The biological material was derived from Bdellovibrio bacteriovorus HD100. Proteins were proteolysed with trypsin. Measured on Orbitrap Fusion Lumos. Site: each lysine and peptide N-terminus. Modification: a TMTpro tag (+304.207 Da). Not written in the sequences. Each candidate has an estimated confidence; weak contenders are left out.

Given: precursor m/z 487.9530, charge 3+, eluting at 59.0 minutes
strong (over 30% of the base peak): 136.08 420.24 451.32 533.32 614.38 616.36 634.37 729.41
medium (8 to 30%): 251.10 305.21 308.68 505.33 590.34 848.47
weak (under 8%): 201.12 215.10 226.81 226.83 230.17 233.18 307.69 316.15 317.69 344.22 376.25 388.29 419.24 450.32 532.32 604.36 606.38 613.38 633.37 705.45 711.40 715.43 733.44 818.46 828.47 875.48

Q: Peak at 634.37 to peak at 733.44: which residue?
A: The interval measures 99.07 and matches valine (V), residue mass 99.07.

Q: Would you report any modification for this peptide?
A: No.

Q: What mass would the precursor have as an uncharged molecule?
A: Neutral mass: 1460.837 Da; formula: (m/z − 1.00728) × 3.

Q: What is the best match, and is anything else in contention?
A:
1. DITVDYK (99%)

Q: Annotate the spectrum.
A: y1 (451.32) | y2 (614.38) | y2^2 (307.69) | y3 (729.41) | y4 (828.47) | b1 (420.24) | b2 (533.32) | b3 (634.37) | b4 (733.44) | b5 (848.47) | y3-H2O (711.40) | b3-H2O (616.36) | b4-H2O (715.43) | a2 (505.33) | a3 (606.38) | a4 (705.45) | internal-TV (201.12) | internal-VD (215.10) | internal-TVD (316.15) | immonium Y (136.08) | intact tag (305.21)

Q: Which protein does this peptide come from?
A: S1/P1 Nuclease (Bd0441, Q6MQM4), residues 90 to 96.

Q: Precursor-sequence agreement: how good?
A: The error is 0.0 ppm, given a calculated m/z of 487.9530.

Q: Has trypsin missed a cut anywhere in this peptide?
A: No missed cleavages.